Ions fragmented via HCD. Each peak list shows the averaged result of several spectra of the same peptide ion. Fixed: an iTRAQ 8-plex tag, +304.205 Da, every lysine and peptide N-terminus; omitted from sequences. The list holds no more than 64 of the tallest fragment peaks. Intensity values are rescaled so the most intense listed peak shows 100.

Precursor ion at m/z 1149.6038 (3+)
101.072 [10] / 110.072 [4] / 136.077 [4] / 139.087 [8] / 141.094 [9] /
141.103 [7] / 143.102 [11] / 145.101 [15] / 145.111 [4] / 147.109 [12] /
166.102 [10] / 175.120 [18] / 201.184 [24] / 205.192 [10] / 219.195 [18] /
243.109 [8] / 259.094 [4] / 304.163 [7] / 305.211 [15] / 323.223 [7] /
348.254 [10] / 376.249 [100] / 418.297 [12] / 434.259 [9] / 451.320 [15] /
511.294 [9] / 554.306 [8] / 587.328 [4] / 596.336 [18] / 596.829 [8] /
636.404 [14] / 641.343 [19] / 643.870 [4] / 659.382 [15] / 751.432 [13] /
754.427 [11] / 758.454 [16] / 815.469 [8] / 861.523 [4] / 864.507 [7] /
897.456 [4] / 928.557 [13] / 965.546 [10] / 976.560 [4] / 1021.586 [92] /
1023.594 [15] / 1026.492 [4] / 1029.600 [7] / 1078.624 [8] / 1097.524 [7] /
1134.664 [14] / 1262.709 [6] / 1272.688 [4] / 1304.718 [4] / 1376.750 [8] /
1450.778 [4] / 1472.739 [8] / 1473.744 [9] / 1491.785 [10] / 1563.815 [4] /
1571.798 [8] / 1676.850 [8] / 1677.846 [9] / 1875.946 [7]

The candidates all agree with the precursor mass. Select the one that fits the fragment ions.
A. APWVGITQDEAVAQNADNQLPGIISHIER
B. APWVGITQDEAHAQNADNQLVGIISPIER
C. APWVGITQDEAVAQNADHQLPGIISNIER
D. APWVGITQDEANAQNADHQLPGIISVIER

A fits best. Matches among the b and y ions: 23 for A, 10 for B, 15 for C and 10 for D.

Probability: 99%
Fragment assignments:
101.072 → imm Q
110.072 → imm H
175.120 → y1
243.109 → internal QN
304.163 → y2
305.211 → cleaved tag
348.254 → a1
376.249 → b1
434.259 → y7^2+
511.294 → y9^2+
554.306 → y4
641.343 → y5
659.382 → b3
754.427 → y6
758.454 → b4
815.469 → b5
928.557 → b6
1021.586 → y9
1029.600 → b7
1134.664 → y10
1262.709 → y11
1272.688 → b9
1376.750 → y12
1472.739 → b11
1473.744 → y13-18
1491.785 → y13
1563.815 → b27-17^2+
1571.798 → b12
1676.850 → y15
1677.846 → y15 isotope
1875.946 → y17